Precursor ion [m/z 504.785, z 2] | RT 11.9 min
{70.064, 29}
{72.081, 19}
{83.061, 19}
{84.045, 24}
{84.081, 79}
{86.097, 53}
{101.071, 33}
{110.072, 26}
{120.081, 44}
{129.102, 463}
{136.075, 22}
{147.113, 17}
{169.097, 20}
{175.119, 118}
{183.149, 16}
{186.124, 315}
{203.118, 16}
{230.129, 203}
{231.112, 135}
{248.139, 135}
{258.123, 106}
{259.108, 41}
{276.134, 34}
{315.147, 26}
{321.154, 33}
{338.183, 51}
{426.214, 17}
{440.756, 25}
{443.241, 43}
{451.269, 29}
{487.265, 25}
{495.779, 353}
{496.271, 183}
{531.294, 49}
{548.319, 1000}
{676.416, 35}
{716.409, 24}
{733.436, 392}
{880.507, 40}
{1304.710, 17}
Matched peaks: {"548.319": "y4", "733.436": "y6", "495.779": "precursor-18^2", "186.124": "internal GK", "496.271": "precursor-17^2", "248.139": "a2", "175.119": "y1", "258.123": "b2-18", "84.081": "imm. K-17", "86.097": "imm. L/I", "338.183": "y2", "531.294": "y4-17", "120.081": "imm. F", "443.241": "b4-18", "259.108": "b2-17", "880.507": "y7", "676.416": "y5", "276.134": "b2", "101.071": "a1", "321.154": "y2-17", "70.064": "imm. P", "451.269": "y3", "315.147": "b3-18", "440.756": "y7^2", "84.045": "imm. Q-17", "716.409": "y6-17", "136.075": "imm. Y"}
Best candidate: QFGKPIYR
ID confidence: very strong, 99%
Molecular formula: C48H73N13O11
Calculated mass: 1007.5553 Da
Intensity explained: 77%
Cleavages seen: 7 of 7
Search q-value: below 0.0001
Species: Sordaria macrospora

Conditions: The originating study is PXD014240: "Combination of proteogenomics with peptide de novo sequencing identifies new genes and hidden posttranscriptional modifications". This one is from Sordaria macrospora. The sample: strain: R19027 (wild type); genotype: wild type; genome: PRJNA391581; material: mycelium; time: 7 days; medium: BMM liquid medium; method: trypsin digestion, pH 8. Cleaved with trypsin.